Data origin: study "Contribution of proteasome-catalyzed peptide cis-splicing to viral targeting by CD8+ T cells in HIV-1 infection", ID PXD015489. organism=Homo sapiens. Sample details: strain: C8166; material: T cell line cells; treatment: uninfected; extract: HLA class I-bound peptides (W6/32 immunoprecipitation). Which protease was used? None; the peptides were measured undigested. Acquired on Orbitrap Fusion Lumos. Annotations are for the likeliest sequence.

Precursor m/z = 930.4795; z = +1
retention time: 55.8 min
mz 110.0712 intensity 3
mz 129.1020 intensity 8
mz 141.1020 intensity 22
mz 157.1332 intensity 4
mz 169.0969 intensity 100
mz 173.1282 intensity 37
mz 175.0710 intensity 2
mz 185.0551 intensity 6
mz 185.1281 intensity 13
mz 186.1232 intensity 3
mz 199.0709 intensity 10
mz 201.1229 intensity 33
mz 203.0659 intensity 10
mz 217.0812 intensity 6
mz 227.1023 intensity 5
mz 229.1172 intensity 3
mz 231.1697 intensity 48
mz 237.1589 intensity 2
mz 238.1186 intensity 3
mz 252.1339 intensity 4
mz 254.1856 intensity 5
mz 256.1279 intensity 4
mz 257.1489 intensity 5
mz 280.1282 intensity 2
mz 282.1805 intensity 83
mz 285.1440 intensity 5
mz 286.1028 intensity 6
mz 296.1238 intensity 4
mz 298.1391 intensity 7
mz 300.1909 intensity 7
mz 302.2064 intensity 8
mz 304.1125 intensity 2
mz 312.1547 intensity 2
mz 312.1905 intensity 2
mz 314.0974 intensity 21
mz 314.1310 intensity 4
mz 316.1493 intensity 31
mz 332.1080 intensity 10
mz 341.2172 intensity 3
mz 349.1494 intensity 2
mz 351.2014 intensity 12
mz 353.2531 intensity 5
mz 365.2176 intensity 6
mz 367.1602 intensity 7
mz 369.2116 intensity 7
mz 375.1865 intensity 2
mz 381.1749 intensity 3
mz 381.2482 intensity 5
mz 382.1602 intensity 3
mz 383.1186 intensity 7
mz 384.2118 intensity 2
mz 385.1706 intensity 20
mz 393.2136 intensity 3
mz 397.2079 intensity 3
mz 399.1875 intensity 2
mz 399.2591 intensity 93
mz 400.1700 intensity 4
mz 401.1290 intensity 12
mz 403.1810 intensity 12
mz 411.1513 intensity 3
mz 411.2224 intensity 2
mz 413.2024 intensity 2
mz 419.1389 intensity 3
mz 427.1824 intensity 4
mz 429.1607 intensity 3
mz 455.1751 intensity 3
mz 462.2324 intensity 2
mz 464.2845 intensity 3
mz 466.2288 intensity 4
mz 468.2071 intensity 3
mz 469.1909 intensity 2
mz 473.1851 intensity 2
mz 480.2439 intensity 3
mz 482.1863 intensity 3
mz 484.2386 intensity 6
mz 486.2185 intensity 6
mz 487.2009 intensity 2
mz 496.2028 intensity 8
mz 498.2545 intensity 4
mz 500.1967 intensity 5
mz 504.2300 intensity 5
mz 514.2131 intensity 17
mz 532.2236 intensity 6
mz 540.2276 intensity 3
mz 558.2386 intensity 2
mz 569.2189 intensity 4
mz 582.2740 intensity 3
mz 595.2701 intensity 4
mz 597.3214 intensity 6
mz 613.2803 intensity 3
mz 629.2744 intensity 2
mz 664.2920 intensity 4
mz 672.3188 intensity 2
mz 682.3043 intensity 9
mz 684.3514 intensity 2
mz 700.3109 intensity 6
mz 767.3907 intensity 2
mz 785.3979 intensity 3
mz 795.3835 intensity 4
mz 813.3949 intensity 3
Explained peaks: y4 399.2591 | internal PAL 282.1805 | y2 231.1697 | a2 173.1282 | b2 201.1229 | b3 316.1493 | internal DSE-H2O 314.0974 | b4-H2O 385.1706 | b5-H2O 514.2131 | b4 403.1810 | internal DSE 332.1080 | b7-H2O 682.3043 | y3 302.2064 | internal EPA 298.1391 | b7 700.3109 | b5 532.2236 | y6-H2O 597.3214 | a5 504.2300 | y4-H2O 381.2482 | internal SEP 314.1310 | b8-H2O 795.3835 | internal SEP-H2O 296.1238 | b8 813.3949 | internal DSEP 429.1607 | a8 785.3979 | internal EPA-H2O 280.1282 | a4 375.1865 | a7 672.3188 | internal EPAL 411.2224 | b6 629.2744
Plausible peptides: {"SIDSEPALV": 0.99}
Mods: none
Theoretical neutral mass: 929.4706 Da
Precursor error: +1.8 ppm
Share of listed intensity explained: 54%
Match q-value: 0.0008
Neutral mass: 929.472 Da